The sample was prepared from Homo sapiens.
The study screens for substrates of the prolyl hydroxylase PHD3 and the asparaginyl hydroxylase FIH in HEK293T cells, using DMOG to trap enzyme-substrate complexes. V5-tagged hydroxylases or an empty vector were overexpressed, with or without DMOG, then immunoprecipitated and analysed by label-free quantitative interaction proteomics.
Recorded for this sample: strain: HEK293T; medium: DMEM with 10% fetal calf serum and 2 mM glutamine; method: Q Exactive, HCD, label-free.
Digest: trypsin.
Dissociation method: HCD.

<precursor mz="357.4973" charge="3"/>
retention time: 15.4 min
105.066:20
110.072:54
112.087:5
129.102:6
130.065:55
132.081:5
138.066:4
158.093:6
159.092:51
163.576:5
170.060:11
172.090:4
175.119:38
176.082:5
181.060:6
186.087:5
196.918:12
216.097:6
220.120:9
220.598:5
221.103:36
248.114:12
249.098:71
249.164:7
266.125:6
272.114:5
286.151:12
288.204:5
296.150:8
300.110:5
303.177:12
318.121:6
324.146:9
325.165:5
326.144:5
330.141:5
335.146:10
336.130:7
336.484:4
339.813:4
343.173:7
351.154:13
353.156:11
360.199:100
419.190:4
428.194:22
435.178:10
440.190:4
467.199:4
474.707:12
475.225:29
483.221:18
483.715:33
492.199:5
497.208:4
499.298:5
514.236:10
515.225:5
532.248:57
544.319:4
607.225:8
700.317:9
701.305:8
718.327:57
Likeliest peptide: SQHWGDGQR
Match probability: 99%
Monoisotopic mass: 1069.4690 Da
Precursor error: +1.0 ppm
Bond coverage: 7 of 8
From protein: Trinucleotide repeat-containing gene 6C protein (TNRC6C, Q9HCJ0)
Organism: Homo sapiens
Measured neutral mass: 1069.470 Da
Peak annotations:
110.072 → H immonium
112.087 → R-17 immonium
158.093 → y1-17
159.092 → W immonium
172.090 → y3-17(2+)
175.119 → y1
186.087 → int(GQ)
216.097 → b2
266.125 → int(QH)
286.151 → y2-17
296.150 → int(HW-28)
303.177 → y2
324.146 → int(HW)
325.165 → a3
335.146 → b3-18
336.130 → b3-17
343.173 → y3-17
351.154 → y6-17(2+)
353.156 → b3
360.199 → y3
419.190 → y7-18(2+)
428.194 → y7(2+)
475.225 → y4
483.221 → y8-18(2+)
483.715 → y8-17(2+)
514.236 → y5-18
515.225 → y5-17
532.248 → y5
700.317 → y6-18
701.305 → y6-17
718.327 → y6